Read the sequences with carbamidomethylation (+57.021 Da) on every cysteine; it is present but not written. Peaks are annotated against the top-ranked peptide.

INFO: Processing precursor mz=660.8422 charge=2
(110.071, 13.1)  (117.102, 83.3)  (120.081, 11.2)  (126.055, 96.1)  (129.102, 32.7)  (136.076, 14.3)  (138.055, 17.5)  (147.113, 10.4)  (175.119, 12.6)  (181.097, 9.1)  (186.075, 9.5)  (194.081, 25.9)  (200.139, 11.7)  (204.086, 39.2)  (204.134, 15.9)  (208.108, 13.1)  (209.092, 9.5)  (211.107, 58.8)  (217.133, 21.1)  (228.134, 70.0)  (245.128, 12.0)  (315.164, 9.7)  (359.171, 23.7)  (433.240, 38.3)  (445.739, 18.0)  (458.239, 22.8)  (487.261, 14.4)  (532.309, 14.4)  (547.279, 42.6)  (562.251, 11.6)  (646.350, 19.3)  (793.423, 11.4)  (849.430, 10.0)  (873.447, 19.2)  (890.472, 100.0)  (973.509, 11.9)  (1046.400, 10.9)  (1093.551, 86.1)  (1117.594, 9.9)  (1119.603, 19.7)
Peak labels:
147.113  y1 +K
204.134  y2 +G
433.240  y4 +TQ
532.309  y5 +V
849.430  y6 +N[+203.0794]
1093.551  y8 +PF
547.279  y8^2
228.134  b2 +VQ
129.102  y1-18
315.164  y3-17
211.107  b2-17
200.139  a2
562.251  PFN[+203.0794] internal
120.081  Imm-F
Candidate sequences:
  VQPFN[+203.0794]VTQGK	weak, 60%

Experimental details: Species listed for the study: Mycobacterium tuberculosis and Homo sapiens. Sample details: extract: FASP tryptic digest. Proteolysis was carried out with trypsin. MS2 spectra: HCD, acquired on Q Exactive.